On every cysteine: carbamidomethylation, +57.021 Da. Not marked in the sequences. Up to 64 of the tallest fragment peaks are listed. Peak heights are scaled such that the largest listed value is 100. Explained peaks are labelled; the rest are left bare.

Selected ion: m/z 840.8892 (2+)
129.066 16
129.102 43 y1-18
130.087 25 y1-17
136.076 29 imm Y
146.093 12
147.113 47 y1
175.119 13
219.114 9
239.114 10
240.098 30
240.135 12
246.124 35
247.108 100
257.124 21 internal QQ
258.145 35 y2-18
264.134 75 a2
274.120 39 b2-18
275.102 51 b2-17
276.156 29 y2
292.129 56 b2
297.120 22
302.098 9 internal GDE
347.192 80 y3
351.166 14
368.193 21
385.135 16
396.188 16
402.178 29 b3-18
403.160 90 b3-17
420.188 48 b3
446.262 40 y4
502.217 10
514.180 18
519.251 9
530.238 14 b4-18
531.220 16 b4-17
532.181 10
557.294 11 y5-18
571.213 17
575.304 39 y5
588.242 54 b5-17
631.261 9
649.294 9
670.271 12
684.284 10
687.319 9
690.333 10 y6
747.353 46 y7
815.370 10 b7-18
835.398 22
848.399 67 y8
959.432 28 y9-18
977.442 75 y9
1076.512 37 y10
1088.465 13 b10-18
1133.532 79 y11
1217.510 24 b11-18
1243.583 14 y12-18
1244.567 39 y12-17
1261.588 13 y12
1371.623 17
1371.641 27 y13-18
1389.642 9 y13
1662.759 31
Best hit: QYQQGVETGDEVAEK, high
Monoisotopic mass: 1679.7639 Da
Mass error: -0.0 ppm
Bond coverage: 13 of 14
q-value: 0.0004
Measured neutral mass: 1679.764 Da

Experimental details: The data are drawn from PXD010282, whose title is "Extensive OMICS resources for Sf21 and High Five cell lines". The study covers Spodoptera frugiperda and Trichoplusia ni. Protein cleavage by trypsin. The software merged each recognised isotope cluster into one peak at charge 1.